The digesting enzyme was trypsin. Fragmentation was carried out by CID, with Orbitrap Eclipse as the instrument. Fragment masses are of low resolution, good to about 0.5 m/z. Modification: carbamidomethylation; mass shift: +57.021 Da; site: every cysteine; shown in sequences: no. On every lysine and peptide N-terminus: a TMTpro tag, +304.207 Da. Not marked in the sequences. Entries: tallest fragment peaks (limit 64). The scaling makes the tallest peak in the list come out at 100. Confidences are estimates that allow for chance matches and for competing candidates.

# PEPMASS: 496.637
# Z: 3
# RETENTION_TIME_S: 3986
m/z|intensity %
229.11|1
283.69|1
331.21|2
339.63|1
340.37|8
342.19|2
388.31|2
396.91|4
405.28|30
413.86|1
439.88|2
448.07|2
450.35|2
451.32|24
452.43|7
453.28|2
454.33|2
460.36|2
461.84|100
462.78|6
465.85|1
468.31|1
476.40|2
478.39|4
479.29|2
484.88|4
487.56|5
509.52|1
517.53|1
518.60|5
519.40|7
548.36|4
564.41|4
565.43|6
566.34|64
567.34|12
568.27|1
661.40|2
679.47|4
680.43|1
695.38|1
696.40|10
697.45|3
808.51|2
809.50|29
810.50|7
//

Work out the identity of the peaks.
451.32 (y1); 566.34 (y2); 679.47 (y3); 340.37 (y3++); 696.40 (b3); 809.50 (b4); 405.28 (b4++); 519.40 (b6++); 548.36 (y2-H2O); 661.40 (y3-H2O); 452.43 (y1 isotope); 680.43 (y3 isotope); 697.45 (b3 isotope); 810.50 (b4 isotope)

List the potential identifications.
YVELLDK
Match probability: 0.99

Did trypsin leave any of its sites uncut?
Zero missed sites.

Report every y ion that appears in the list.
y1, y2 and y3.

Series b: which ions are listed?
b3, b4 and b6.